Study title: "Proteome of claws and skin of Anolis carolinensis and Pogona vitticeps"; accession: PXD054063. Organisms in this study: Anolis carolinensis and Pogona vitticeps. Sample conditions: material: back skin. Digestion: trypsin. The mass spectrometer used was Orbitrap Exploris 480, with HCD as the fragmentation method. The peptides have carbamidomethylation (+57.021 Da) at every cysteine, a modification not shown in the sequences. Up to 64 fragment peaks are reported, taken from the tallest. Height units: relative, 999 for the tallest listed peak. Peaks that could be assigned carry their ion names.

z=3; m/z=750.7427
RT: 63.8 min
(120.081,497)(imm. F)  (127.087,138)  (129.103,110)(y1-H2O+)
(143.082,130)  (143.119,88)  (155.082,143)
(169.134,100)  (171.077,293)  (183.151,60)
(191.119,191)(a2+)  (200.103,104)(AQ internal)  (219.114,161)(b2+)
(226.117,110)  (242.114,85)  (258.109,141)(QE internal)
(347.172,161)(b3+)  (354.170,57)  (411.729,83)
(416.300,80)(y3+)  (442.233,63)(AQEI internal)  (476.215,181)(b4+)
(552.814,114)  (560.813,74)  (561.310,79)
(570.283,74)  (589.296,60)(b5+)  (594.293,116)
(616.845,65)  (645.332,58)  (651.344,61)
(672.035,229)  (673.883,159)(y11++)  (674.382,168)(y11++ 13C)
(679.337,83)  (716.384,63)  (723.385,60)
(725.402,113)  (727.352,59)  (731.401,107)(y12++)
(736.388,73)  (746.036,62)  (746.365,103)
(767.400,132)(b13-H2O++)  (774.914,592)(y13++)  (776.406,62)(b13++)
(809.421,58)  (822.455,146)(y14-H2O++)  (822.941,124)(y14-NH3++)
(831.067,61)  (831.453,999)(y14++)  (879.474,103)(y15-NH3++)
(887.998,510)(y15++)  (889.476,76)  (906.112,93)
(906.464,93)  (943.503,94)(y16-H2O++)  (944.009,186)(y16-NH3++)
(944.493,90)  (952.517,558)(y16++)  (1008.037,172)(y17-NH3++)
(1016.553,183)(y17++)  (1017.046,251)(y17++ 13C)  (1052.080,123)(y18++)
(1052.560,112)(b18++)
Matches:
1. FAQEILSDNLYRTPADRLK (90%)
PTMs: none | Formula: C100H160N28O31 | Monoisotopic mass: 2249.1804 Da | Share of listed intensity explained: 67% | Observed mass: 2249.206 Da | Order taken from the database: N9-T13, P14-D16, R17-L18